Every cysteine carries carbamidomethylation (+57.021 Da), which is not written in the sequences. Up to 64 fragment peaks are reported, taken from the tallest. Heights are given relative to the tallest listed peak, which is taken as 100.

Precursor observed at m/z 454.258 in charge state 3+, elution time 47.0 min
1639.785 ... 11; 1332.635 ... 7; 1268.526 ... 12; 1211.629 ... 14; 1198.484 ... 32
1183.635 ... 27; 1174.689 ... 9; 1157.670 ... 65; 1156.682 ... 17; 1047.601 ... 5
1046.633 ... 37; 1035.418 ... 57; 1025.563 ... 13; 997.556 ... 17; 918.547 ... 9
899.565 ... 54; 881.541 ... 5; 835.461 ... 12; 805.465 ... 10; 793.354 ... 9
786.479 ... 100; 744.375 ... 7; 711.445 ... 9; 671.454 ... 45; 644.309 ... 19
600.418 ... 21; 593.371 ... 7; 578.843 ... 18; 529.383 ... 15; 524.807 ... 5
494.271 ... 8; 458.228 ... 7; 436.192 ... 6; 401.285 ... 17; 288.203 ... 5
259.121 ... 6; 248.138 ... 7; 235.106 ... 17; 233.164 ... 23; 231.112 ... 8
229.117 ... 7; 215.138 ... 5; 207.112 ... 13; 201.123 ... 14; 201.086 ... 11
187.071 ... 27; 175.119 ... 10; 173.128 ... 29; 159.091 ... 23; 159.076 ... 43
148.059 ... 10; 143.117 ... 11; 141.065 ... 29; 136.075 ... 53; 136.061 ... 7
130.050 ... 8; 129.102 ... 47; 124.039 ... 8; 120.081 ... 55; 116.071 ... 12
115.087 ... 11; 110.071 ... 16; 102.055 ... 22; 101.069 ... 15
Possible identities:
1. GEQFIDAAKIIR: high
Modified residues: none
Theoretical neutral mass: 1359.7510 Da
Bonds covered: 10 of 11
Organism: Mus musculus
Neutral mass: 1359.752 Da
Assignments: 102.055 is imm E | 120.081 is imm F | 159.076 is a2+ | 175.119 is y1+ | 187.071 is b2+ | 201.123 is int(ID-CO) | 229.117 is int(ID) | 288.203 is y2+ | 401.285 is y3+ | 529.383 is y4+ | 578.843 is y10-H2O++ | 600.418 is y5+ | 671.454 is y6+ | 786.479 is y7+ | 899.565 is y8+ | 1046.633 is y9+ | 1156.682 is y10-H2O+ | 1157.670 is y10-NH3+ | 1174.689 is y10+

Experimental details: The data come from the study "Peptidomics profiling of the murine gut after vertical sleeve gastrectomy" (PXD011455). This sample is of Mus musculus origin. The study asks whether raised plasma GLP-1 and PYY after bariatric surgery come from changes in gut hormone production. Peptides were profiled in stomach, intestinal regions and pancreas of mice after vertical sleeve gastrectomy or sham surgery. Sample details: extract: 80% acetonitrile supernatant, HLB solid phase extraction, reduced and alkylated peptides. The analysis was done without digesting the sample with a protease. Mass spectrometer: Q Exactive.